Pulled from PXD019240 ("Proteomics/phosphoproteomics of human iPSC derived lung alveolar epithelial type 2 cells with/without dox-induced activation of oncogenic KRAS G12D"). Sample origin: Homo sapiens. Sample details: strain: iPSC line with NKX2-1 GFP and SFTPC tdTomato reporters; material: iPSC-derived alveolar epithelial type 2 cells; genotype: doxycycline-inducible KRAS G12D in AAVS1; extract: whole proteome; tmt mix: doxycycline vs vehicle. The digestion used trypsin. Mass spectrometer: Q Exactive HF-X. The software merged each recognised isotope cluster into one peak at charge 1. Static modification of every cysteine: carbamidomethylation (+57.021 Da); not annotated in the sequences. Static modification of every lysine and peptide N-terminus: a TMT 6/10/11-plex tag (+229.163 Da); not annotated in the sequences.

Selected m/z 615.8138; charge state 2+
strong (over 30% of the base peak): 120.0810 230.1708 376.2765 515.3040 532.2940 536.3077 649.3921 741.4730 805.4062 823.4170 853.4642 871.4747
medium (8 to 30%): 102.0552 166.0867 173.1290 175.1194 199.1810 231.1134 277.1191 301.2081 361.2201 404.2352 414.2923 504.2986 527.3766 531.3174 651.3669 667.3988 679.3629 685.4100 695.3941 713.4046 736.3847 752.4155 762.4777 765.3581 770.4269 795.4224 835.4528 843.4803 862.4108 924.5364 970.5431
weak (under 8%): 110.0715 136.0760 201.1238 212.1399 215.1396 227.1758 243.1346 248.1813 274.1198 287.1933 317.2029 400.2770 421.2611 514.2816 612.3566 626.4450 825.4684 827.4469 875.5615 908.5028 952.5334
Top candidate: SSQFGSLEF
Certainty: almost certain, 99%
Calculated mass: 1229.6131 Da; Precursor mass error: -0.0 ppm; Cleavages seen: 7 of 8; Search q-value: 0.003; Source protein: Anaphase-promoting complex subunit CDC26 (CDC26, Q8NHZ8); Position in protein: 77-85; Neutral mass: 1229.613 Da; Stretches of unproven order: L7-E8
Ion assignments: immonium E at 102.0552, immonium F at 120.0810, y1 at 166.0867, intact tag at 230.1708, y2-H2O at 277.1191, b1 at 317.2029, b2 at 404.2352, a3 at 504.2986, b3-H2O at 514.2816, b3 at 532.2940, a4 at 651.3669, b4 at 679.3629, b5 at 736.3847, a6 at 795.4224, b6-H2O at 805.4062, b6 at 823.4170